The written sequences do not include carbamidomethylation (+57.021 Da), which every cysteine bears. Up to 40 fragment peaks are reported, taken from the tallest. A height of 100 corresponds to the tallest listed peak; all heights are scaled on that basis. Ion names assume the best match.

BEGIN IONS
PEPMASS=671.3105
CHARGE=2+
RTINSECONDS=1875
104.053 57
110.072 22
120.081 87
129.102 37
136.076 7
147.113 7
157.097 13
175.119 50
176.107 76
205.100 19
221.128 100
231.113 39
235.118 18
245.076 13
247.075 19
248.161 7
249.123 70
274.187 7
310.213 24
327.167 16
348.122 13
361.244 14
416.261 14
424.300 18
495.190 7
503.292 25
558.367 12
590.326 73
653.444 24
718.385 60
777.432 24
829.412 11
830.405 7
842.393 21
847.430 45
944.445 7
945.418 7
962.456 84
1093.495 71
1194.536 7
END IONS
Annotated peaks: [(175.119, "y1"), (274.187, "y2"), (416.261, "y4"), (503.292, "y5"), (590.326, "y6"), (718.385, "y7"), (847.430, "y8"), (962.456, "y9"), (1093.495, "y10"), (1194.536, "y11"), (249.123, "b2"), (495.190, "b4"), (829.412, "y8-H2O"), (830.405, "y8-NH3"), (944.445, "y9-H2O"), (945.418, "y9-NH3"), (231.113, "b2-H2O"), (221.128, "a2"), (245.076, "int. DE"), (247.075, "int. MD"), (348.122, "int. TMD"), (104.053, "imm. M"), (120.081, "imm. F")]
Matches:
1) FTMDEQSSAAVR	99%
Modified residues: none; Formula: C55H88N16O21S; Monoisotopic mass: 1340.6031 Da; Precursor mass error: +2.5 ppm; Cleavages seen: 10 of 11; Protein match: Valine--tRNA ligase (valS, Q1D3Z2); Species: Myxococcus xanthus; Neutral mass: 1340.606 Da; Order not fixed by the main ion series: none

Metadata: The sample was prepared from Myxococcus xanthus DK 1622. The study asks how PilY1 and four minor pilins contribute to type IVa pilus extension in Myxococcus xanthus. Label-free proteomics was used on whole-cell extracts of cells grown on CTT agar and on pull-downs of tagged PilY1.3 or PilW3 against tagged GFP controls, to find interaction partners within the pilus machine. Digestion protease: trypsin. What were the spectra measured on? Q Exactive.